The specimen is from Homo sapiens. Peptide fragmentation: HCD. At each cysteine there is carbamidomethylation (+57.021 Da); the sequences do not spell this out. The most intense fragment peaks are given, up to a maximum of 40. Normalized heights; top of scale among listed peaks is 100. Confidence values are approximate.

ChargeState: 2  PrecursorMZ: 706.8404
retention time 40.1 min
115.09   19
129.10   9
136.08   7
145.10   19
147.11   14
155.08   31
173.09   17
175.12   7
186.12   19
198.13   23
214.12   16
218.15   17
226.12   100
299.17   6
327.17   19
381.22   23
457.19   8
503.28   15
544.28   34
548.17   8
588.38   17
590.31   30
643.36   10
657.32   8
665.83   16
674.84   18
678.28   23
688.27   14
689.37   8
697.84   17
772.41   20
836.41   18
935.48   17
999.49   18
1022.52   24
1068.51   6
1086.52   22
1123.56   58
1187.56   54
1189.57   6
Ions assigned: 136.08 [immonium Y], 175.12 [y1], 198.13 [a2], 226.12 [b2], 299.17 [a3], 327.17 [b3], 503.28 [y4], 590.31 [y5], 674.84 [parent-CH4SO++], 697.84 [parent-H2O++], 772.41 [y7-CH4SO], 836.41 [y7], 935.48 [y8-CH4SO], 1068.51 [y9-H2O], 1086.52 [y9], 1123.56 [y10-CH4SO], 1187.56 [y10]
Sequence: PQTSYM[Oxidation]VSAWAR [99%]
Calculated mass: 1411.6554 Da; Mass error: +7.6 ppm; Intensity explained: 54%; Taxon: Homo sapiens; Residues the ladder does not order: P1-Q2, S4-Y5, M6-V7, A9-A11